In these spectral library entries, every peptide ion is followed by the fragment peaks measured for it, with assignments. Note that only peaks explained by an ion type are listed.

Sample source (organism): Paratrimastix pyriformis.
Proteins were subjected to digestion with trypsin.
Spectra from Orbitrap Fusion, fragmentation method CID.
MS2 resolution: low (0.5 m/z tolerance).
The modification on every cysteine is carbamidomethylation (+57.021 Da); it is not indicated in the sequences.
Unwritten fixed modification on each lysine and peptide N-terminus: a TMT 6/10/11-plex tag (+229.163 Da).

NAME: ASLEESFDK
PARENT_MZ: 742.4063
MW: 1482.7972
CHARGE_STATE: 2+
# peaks
peak_mz 376.36, y 82, assignment y1+
peak_mz 630.40, y 24, assignment b4+
peak_mz 638.32, y 20, assignment y3+
peak_mz 733.50, y 100, assignment p-H2O++
peak_mz 759.31, y 15, assignment b5+
peak_mz 854.39, y 21, assignment y5+
peak_mz 983.52, y 26, assignment y6+
peak_mz 993.49, y 17, assignment b7+
peak_mz 1108.52, y 81, assignment b8+
peak_mz 1183.75, y 20, assignment y8+
END
How sure: 99%

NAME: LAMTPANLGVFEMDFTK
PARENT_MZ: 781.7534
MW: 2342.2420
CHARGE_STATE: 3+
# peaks
peak_mz 376.29, y 100, assignment y1+
peak_mz 377.17, y 9, assignment y1+ M+1
peak_mz 477.35, y 50, assignment y2+
peak_mz 521.24, y 10, assignment b8++
peak_mz 545.33, y 10, assignment b3+
peak_mz 549.89, y 46, assignment b9++
peak_mz 573.84, y 7, assignment y7++
peak_mz 599.41, y 62, assignment b10++
peak_mz 624.35, y 26, assignment y3+
peak_mz 646.34, y 27, assignment b4+
peak_mz 672.95, y 28, assignment b11++
peak_mz 721.39, y 11, assignment y4-H2O+
peak_mz 728.35, y 6, assignment b12-H2O++
peak_mz 737.36, y 30, assignment b12++
peak_mz 739.35, y 28, assignment y4+
peak_mz 765.44, y 13, assignment y11++
peak_mz 852.48, y 6, assignment y5-H2O+
peak_mz 860.53, y 19, assignment b14++
peak_mz 870.46, y 23, assignment y5+
peak_mz 911.49, y 25, assignment b7-NH3+
peak_mz 928.45, y 9, assignment b7+
peak_mz 929.40, y 5, assignment b7+ M+1
peak_mz 934.28, y 41, assignment b15++
peak_mz 975.66, y 22, assignment b16-H2O++
peak_mz 984.45, y 66, assignment b16++
peak_mz 999.43, y 8, assignment y6+
peak_mz 1041.60, y 13, assignment b8+
peak_mz 1098.74, y 8, assignment b9+
peak_mz 1197.77, y 34, assignment b10+
peak_mz 1198.76, y 11, assignment b10+ M+1
END
How sure: 99%

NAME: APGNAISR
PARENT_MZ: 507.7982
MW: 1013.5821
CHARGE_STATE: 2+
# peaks
peak_mz 158.07, y 3, assignment y1-NH3+
peak_mz 175.19, y 8, assignment y1+
peak_mz 245.20, y 7, assignment y2-NH3+
peak_mz 273.22, y 22, assignment a1+
peak_mz 301.29, y 42, assignment b1+
peak_mz 498.95, y 45, assignment p-H2O++
peak_mz 543.24, y 2, assignment y5-NH3+
peak_mz 569.29, y 11, assignment b4+
peak_mz 617.36, y 2, assignment y6+
peak_mz 640.33, y 28, assignment b5+
peak_mz 641.48, y 3, assignment b5+ M+1
peak_mz 697.29, y 3, assignment y7-NH3+
peak_mz 714.42, y 100, assignment y7+
peak_mz 725.44, y 2, assignment a6+
peak_mz 753.37, y 25, assignment b6+
peak_mz 840.49, y 15, assignment b7+
END
How sure: 99%

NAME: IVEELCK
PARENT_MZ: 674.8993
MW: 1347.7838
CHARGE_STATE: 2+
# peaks
peak_mz 315.37, y 22, assignment a1+
peak_mz 343.30, y 45, assignment b1+
peak_mz 376.30, y 20, assignment y1+
peak_mz 414.33, y 3, assignment a2+
peak_mz 442.34, y 22, assignment b2+
peak_mz 536.24, y 35, assignment y2+
peak_mz 543.32, y 7, assignment a3+
peak_mz 571.37, y 42, assignment b3+
peak_mz 649.36, y 37, assignment y3+
peak_mz 665.91, y 40, assignment p-H2O++
peak_mz 700.36, y 37, assignment b4+
peak_mz 760.52, y 6, assignment y4-H2O+
peak_mz 778.34, y 36, assignment y4+
peak_mz 779.25, y 4, assignment y4+ M+1
peak_mz 813.43, y 21, assignment b5+
peak_mz 889.46, y 4, assignment y5-H2O+
peak_mz 907.51, y 41, assignment y5+
peak_mz 945.61, y 4, assignment a6+
peak_mz 973.58, y 14, assignment b6+
peak_mz 1006.70, y 100, assignment y6+
END
How sure: 99%

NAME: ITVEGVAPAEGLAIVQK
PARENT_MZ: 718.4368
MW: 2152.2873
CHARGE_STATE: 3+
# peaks
peak_mz 376.33, y 31, assignment y1+
peak_mz 377.24, y 7, assignment y1+ M+1
peak_mz 426.22, y 3, assignment b2-H2O+
peak_mz 486.28, y 4, assignment y2-H2O+
peak_mz 487.27, y 7, assignment y2-NH3+
peak_mz 504.33, y 60, assignment y2+
peak_mz 505.41, y 16, assignment y2+ M+1
peak_mz 543.33, y 2, assignment b3+
peak_mz 585.30, y 3, assignment y3-H2O+
peak_mz 586.36, y 3, assignment y3-NH3+
peak_mz 599.09, y 4, assignment b10++
peak_mz 603.36, y 44, assignment y3+
peak_mz 604.42, y 13, assignment y3+ M+1
peak_mz 627.70, y 51, assignment b11++ or y10++
peak_mz 684.11, y 36, assignment b12++
peak_mz 698.43, y 2, assignment y4-H2O+
peak_mz 699.43, y 2, assignment y4-NH3+
peak_mz 776.32, y 100, assignment b14++
peak_mz 787.49, y 8, assignment y5+
peak_mz 788.55, y 5, assignment y5+ M+1
peak_mz 825.91, y 89, assignment b15++
peak_mz 828.47, y 20, assignment b6+
peak_mz 829.65, y 8, assignment b6+ M+1
peak_mz 881.51, y 3, assignment b7-H2O+
peak_mz 899.54, y 32, assignment b7+
peak_mz 957.69, y 2, assignment y7+
peak_mz 1253.77, y 4, assignment b11+
END
How sure: 99%